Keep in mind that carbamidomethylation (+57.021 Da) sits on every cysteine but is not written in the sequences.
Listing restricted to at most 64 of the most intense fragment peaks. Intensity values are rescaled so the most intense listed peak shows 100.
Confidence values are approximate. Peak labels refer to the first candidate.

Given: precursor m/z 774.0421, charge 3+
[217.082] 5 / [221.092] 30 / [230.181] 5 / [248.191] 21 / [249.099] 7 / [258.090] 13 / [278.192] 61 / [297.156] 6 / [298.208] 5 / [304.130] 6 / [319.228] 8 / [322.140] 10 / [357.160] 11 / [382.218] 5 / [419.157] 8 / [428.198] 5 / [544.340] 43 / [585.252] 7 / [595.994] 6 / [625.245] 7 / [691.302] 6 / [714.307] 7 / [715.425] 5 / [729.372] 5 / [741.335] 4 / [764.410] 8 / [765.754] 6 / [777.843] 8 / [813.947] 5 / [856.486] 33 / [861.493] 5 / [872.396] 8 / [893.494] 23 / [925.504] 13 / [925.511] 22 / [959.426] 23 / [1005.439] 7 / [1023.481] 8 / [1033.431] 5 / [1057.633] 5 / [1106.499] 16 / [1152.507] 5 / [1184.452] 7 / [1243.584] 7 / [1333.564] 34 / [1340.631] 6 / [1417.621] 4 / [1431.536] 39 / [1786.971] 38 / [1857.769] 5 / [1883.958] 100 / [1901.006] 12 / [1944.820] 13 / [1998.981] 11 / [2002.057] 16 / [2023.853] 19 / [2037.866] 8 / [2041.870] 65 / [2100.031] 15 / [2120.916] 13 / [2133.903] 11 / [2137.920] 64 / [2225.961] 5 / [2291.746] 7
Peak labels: 248.191 (y2) | 319.228 (y3) | 544.340 (y5) | 856.486 (y8) | 1023.481 (y9) | 764.410 (y14²⁺) | 813.947 (y15²⁺) | 1883.958 (y17) | 1998.981 (y18) | 2100.031 (y19) | 221.092 (b2) | 322.140 (b3) | 230.181 (y2-H2O) | 925.504 (y9-H3PO4) | 1057.633 (y10-H3PO4) | 893.494 (y17-H3PO4²⁺) | 1901.006 (y18-H3PO4) | 2002.057 (y19-H3PO4) | 304.130 (b3-H2O) | 419.157 (b4-H2O) | 297.156 (int PQA) | 357.160 (int PCV) | 428.198 (int PCVA)
Interpretation: GYTDPCVATSLK(+4.03)S(+79.97)PSQPQAPK(+4.03)
Est. probability: 0.95
Mods: a SILAC label on K12, phosphorylation on S13 and a SILAC label on K21 | Molecular formula: C96H147[2H]8N26O36PS | Intensity explained: 41% | Cleavages seen: 10 of 20 | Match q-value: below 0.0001 | Species: Homo sapiens | Observed mass: 2319.104 Da

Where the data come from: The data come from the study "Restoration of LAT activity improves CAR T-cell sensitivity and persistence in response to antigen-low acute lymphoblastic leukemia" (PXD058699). Organism: Homo sapiens. enzyme=trypsin. Mass spectrometer: Q Exactive HF-X. Multiply charged fragments may be listed at their singly charged m/z, since the data were charge-deconvoluted.